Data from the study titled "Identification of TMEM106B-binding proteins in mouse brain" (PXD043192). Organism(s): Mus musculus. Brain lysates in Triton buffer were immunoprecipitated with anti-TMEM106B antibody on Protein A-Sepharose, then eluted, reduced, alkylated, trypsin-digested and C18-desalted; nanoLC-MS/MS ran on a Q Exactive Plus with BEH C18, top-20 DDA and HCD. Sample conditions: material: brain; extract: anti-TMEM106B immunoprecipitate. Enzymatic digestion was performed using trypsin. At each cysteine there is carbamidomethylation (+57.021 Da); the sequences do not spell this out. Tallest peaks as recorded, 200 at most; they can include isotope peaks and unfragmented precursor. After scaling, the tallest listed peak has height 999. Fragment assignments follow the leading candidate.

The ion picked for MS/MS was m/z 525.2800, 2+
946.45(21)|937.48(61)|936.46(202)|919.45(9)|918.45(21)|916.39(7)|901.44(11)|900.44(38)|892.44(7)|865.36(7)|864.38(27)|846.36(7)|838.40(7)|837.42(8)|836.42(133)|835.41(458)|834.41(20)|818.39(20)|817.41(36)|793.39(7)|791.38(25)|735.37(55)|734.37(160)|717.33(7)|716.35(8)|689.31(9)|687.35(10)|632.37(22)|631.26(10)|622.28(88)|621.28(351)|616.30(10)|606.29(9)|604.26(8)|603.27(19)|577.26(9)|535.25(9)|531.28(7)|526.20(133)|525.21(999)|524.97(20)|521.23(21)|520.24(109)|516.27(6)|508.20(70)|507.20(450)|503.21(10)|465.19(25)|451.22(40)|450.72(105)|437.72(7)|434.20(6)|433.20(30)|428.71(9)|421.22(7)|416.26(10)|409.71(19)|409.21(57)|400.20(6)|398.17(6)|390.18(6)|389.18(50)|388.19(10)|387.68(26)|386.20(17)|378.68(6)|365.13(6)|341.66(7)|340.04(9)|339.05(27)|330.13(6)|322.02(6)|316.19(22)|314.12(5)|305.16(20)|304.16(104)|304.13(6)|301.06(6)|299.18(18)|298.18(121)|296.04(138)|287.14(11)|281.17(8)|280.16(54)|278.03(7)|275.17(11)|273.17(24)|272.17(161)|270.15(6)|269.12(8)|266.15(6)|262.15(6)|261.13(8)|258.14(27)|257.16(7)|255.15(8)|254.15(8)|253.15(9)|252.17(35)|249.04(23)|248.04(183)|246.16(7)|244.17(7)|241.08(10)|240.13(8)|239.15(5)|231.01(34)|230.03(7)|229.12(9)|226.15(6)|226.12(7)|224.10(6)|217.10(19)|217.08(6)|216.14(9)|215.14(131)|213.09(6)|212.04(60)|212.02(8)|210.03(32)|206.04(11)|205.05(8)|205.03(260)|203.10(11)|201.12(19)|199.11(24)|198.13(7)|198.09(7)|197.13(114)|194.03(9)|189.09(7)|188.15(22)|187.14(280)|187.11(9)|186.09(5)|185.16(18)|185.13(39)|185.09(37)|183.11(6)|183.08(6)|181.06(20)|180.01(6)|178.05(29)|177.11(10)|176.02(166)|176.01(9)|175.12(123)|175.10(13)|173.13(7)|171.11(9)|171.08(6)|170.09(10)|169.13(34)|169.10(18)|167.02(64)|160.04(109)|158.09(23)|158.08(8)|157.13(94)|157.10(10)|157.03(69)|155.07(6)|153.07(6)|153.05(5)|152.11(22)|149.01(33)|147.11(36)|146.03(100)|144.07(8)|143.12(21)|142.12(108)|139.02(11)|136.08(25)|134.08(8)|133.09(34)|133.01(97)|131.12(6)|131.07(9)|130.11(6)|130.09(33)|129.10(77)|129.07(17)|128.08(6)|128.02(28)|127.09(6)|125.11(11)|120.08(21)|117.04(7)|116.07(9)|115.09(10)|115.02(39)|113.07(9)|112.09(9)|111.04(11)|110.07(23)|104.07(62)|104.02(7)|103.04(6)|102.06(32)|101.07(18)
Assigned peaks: 175.12 [y(1) +R] | 304.16 [y(2) +E] | 433.20 [y(3) +E] | 520.24 [y(4) +S] | 621.28 [y(5) +T] | 734.37 [y(6) +L] | 835.41 [y(7) +T] | 936.46 [y(8) +T] | 215.14 [b(2) +IT] | 316.19 [b(3) +T] | 158.09 [y(1)-17] | 287.14 [y(2)-17] | 503.21 [y(4)-17] | 603.27 [y(5)-18] | 604.26 [y(5)-17] | 716.35 [y(6)-18] | 717.33 [y(6)-17] | 817.41 [y(7)-18] | 818.39 [y(7)-17] | 409.21 [y(7)-18(2+)] | 918.45 [y(8)-18] | 197.13 [b(2)-18] | 298.18 [b(3)-18] | 187.14 [a(2)] | 516.27 [p-18(2+)] | 102.06 [E immonium] | 112.09 [R-17 immonium] | 188.15 [a(2) iso1] | 198.13 [b(2)-18 iso1] | 216.14 [b(2) iso1] | 299.18 [b(3)-18 iso1] | 409.71 [y(7)-18(2+) iso1] | 434.20 [y(3) iso1] | 521.23 [y(4) iso1] | 622.28 [y(5) iso1] | 735.37 [y(6) iso1] | 836.42 [y(7) iso1] | 837.42 [y(7) iso2] | 919.45 [y(8)-18 iso1]
Proposed peptides:
* ITTLTSEER (prob. 0.90)
Chemical formula: C43H76N12O18
Error: +5.1 ppm
Intensity explained: 34%
Bond coverage: 8 of 8
Protein match: Actin-associated protein FAM107A (Fam107a, Q78TU8)
Species: Mus musculus